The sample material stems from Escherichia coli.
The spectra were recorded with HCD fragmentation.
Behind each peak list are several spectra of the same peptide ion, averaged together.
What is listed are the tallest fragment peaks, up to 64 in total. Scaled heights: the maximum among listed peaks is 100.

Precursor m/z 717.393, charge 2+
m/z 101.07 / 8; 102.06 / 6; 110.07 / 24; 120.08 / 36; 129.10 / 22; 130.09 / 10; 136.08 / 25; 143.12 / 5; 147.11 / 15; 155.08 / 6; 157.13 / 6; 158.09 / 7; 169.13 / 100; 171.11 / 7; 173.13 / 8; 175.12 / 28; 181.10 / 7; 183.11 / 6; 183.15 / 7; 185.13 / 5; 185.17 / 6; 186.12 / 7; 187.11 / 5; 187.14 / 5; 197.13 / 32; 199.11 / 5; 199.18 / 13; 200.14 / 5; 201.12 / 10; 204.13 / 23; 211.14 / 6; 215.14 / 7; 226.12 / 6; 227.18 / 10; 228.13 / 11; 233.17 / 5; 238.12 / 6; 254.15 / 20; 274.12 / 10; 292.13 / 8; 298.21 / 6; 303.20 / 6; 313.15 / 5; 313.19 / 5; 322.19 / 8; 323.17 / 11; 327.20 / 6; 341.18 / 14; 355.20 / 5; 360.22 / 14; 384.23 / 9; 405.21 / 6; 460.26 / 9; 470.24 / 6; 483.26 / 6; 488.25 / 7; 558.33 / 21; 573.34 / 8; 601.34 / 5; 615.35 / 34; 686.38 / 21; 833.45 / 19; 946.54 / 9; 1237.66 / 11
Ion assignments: {"y1 +K": 147.11, "y2 +G": 204.13, "y3 +V": 303.20, "y4 +G": 360.22, "y6 +PT": 558.33, "y7 +G": 615.35, "y8 +A": 686.38, "y9 +F": 833.45, "y10 +L": 946.54, "y13 +GSF": 1237.66, "b2 +PV": 197.13, "b3 +G": 254.15, "b4 +S": 341.18, "b5 +F": 488.25, "b6 +L": 601.34, "y1-H2O": 129.10, "y1-NH3": 130.09, "y2-H2O": 186.12, "y2-NH3": 187.11, "b4-H2O": 323.17, "b5-H2O": 470.24, "a2": 169.13, "a4": 313.19, "a5": 460.26, "a6": 573.34, "int GP": 155.08, "int PT-CO": 171.11, "int PT-H2O": 181.10, "int PT": 199.11, "int AGP": 226.12, "int GSF-H2O": 274.12, "int GSF": 292.13, "int GPTG": 313.15, "int PTGV": 355.20, "int GSFL": 405.21, "immonium F": 120.08}
Peptide matches:
1) PVGSFLFAGPTGVGK	99%
Chemical formula: C68H104N16O18
Intensity explained: 68%
Cleavages seen: 12 of 14
Protein match: ATP-dependent Clp protease ATP-binding subunit ClpA (clpA, P0ABH9)
Location: 487-501
Taxon: Escherichia coli
Order taken from the database: P1-V2, P10-T11